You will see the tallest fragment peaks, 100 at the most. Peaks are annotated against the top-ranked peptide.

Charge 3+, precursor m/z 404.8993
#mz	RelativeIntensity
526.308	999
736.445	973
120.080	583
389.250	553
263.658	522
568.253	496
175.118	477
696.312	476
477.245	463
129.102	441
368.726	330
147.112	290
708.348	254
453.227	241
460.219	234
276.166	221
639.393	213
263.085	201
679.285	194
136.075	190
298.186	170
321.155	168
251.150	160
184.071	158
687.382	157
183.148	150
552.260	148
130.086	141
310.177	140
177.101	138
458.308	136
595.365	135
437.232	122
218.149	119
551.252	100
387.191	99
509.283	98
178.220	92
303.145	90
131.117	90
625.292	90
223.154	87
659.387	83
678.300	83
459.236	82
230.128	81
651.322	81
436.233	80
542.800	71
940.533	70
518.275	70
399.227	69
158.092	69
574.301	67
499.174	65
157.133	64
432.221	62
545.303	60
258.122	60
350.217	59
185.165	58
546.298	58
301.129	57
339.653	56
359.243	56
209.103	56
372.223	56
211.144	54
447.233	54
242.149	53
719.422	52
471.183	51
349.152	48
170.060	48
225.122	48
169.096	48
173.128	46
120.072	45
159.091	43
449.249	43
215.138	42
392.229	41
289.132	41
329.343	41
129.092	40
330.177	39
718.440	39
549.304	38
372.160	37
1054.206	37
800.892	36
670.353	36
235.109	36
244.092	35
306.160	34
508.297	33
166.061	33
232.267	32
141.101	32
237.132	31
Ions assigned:
| m/z | ion |
|---|---|
| 526.308 | y_4 |
| 736.445 | y_6 |
| 120.080 | F immonium |
| 389.250 | y_3 |
| 263.658 | y_4++ |
| 175.118 | y_1 |
| 477.245 | b_5 |
| 368.726 | y_6++ |
| 460.219 | b_5-NH3 |
| 276.166 | y_2 |
| 639.393 | y_5 |
| 251.150 | internal IH |
| 687.382 | b_7 |
| 183.148 | internal PI-CO |
| 509.283 | y_4-NH3 |
| 223.154 | internal IH-CO |
| 659.387 | a_7 |
| 459.236 | b_5-H2O |
| 542.800 | y_10++ |
| 940.533 | y_8 |
| 399.227 | prec-NH3+++ |
| 158.092 | y_1-NH3 |
| 574.301 | b_6 |
| 372.223 | y_3-NH3 |
| 211.144 | internal PI |
| 719.422 | y_6-NH3 |
| 349.152 | internal GSGF |
| 169.096 | b_2-NH3 |
| 449.249 | a_5 |
| 215.138 | internal LT |
| 330.177 | b_4 |
| 718.440 | y_6-H2O |
| 670.353 | b_7-NH3 |
| 508.297 | y_4-H2O |
Best candidate: KGSGFPIHLTR
Certainty: 99%
Elemental formula: C55H89N17O14
Precursor error: -1.2 ppm
Explained intensity: 51%
Bonds covered: 9 of 10
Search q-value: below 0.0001
Source protein: Cytochrome P450 7B1 (CYP7B1, O75881)
Location: 333-343
Species: Homo sapiens
Stretches of unproven order: G2-S3

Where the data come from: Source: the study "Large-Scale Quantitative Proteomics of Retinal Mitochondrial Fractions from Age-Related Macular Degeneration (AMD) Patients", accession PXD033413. The sample material stems from Homo sapiens. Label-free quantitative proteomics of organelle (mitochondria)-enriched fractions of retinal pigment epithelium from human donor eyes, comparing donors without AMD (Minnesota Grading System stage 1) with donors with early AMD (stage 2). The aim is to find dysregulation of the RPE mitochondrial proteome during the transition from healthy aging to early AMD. Recorded for this sample: material: retinal pigment epithelium, organelle-enriched fraction; clinical group: no AMD (Minnesota Grading System stage 1). Protein cleavage by trypsin. The mass spectrometer was Orbitrap Fusion Lumos.